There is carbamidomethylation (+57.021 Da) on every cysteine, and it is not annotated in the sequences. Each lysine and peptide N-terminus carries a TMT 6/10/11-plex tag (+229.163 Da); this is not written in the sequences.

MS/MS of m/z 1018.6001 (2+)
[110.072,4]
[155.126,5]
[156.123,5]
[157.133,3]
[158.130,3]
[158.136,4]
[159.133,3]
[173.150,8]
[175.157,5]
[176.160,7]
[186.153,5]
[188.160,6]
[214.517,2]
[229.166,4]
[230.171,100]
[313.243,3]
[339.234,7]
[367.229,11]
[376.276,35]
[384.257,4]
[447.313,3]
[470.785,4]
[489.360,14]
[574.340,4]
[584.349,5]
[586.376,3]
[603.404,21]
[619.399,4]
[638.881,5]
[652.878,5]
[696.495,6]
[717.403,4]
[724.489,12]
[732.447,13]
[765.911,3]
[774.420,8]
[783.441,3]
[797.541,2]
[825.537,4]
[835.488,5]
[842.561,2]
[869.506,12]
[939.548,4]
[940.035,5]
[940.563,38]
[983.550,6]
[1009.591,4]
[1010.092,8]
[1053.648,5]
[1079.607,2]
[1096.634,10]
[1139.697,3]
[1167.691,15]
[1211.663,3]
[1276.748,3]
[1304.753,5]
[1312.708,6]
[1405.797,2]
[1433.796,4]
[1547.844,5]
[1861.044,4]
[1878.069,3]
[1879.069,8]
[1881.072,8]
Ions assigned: immonium H = 110.07; tag ion = 230.17; a1 = 339.23; b1 = 367.23; y1 = 376.28; y2 = 489.36; internal KTD = 574.34; b6++ = 584.35; y3-NH3 = 586.38; y3 = 603.40; b7++ = 652.88; a2 = 696.50; b8++ = 717.40; b2 = 724.49; y4 = 732.45; b9-NH3++ = 765.91; b9++ = 774.42; a3 = 797.54; b3 = 825.54; y10++ = 835.49; y5 = 869.51; b4 = 940.56; y6 = 983.55; precursor-H2O++ = 1009.59; precursor-NH3++ = 1010.09; b5 = 1053.65; y7-NH3 = 1079.61; y7 = 1096.63; a6 = 1139.70; b6 = 1167.69; y8 = 1211.66; a7 = 1276.75; b7 = 1304.75; y9 = 1312.71; a8 = 1405.80; b8 = 1433.80; b9 = 1547.84
Likeliest peptide: HKTDLNHENLK (almost certain, 99%)
Mods: only the fixed ones
Molecular formula: C81[13C]12H153N22[15N]3O25
Intensity explained: 77%
Bonds covered: 10 of 10
Protein match: Creatine kinase M-type (Ckm, P07310)
Position in protein: 106-116
Precursor neutral mass: 2035.186 Da

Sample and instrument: The origin of the sample is Mus musculus. Recorded for this sample: material: skeletal muscle. The protease used was trypsin. Spectra were acquired on Q Exactive HF.